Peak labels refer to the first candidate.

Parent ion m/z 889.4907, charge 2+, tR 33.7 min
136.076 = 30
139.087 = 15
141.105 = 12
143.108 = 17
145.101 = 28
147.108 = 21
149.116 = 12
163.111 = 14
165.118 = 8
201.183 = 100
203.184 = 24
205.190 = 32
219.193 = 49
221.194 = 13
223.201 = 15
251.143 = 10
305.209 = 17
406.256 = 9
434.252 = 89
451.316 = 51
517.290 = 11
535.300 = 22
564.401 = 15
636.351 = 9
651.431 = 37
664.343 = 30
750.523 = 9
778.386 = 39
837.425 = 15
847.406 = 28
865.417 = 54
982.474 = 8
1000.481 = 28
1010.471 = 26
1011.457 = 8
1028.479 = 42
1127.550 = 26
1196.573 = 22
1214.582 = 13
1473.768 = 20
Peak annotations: y1 (451.32) | y2 (564.40) | y3 (651.43) | b1 (434.25) | b2 (535.30) | b3 (664.34) | b4 (778.39) | b5 (865.42) | b6 (1028.48) | b7 (1127.55) | b8 (1214.58) | b2-H2O (517.29) | b5-H2O (847.41) | b6-H2O (1010.47) | b6-NH3 (1011.46) | b8-H2O (1196.57) | a1 (406.26) | a3 (636.35) | a5 (837.43) | a6 (1000.48) | immonium Y (136.08) | cleaved tag (305.21)
Match: [iTRAQ8plex]-ETENSYVSLK[iTRAQ8plex]
How sure: 99%
Modifications: an iTRAQ 8-plex tag on the N-terminus and an iTRAQ 8-plex tag on K10
Formula: C64[13C]14H128N18[15N]2O26
Explained intensity: 60%
Cleavages seen: 9 of 9
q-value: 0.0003
Precursor neutral mass: 1776.967 Da

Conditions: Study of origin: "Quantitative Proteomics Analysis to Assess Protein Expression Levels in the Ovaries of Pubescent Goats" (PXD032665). Derived from Capra hircus. Conditions of this sample: strain: Anhui white goat; material: ovary; itraq mix: prepubertal and pubertal ovaries. The protease used was trypsin. Mass spectrometer: Q Exactive HF.